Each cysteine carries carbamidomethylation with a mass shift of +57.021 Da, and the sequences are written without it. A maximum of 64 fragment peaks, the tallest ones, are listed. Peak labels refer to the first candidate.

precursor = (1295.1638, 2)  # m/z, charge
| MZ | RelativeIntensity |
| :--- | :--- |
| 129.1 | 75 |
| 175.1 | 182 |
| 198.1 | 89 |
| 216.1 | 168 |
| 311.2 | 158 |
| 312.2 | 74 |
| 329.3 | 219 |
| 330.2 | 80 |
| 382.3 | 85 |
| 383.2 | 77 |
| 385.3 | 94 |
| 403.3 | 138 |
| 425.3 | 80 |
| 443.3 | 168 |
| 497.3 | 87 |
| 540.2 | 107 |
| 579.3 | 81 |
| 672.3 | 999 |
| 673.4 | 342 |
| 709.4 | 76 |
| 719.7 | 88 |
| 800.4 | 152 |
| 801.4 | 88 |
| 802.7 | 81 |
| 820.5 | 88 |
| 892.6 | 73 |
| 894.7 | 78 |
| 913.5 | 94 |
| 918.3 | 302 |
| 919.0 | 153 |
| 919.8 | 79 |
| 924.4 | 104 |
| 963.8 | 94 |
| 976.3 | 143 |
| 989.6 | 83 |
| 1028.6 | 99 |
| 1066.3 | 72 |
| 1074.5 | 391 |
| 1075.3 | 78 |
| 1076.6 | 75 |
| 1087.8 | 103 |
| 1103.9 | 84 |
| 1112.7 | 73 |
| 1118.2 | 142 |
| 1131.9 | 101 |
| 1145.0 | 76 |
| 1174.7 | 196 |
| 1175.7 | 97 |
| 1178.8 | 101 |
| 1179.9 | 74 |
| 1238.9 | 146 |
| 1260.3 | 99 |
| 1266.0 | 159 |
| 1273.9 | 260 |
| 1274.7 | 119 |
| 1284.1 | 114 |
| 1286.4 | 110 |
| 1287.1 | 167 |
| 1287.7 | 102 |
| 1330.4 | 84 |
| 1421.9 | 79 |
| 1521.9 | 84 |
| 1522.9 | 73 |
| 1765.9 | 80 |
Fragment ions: [(175.1, "y1"), (198.1, "b2-18"), (216.1, "b2"), (311.2, "b3-18"), (329.3, "b3"), (385.3, "y3-18"), (403.3, "y3"), (425.3, "b4-18"), (443.3, "b4"), (540.2, "b5"), (672.3, "y6"), (673.4, "y6 iso1"), (800.4, "y7"), (801.4, "y7 iso1"), (913.5, "y8"), (976.3, "y16(2+)"), (1074.5, "y18(2+)"), (1174.7, "y10"), (1175.7, "y10 iso1"), (1178.8, "y20-18(2+)"), (1273.9, "y11"), (1274.7, "y11 iso1"), (1286.4, "precursor-18(2+)"), (1287.1, "precursor-17(2+)"), (1521.9, "y13"), (1522.9, "y13 iso1")]
Proposed sequence: [Carbamyl]-ATLNPVWNETFVFNLKPGDVER [fairly high, 90%]
Chemical formula: C118H177N31O35; Precursor error: +4.1 ppm; Intensity explained: 57%; From protein: Protein kinase C gamma type (Prkcg, P63318)

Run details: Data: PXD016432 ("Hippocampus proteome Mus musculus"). The sample analysed here came from Mus musculus. Enzyme: trypsin. Which instrument and fragmentation? Orbitrap Fusion ETD and HCD. The fragment scans are low resolution (about ±0.5 m/z).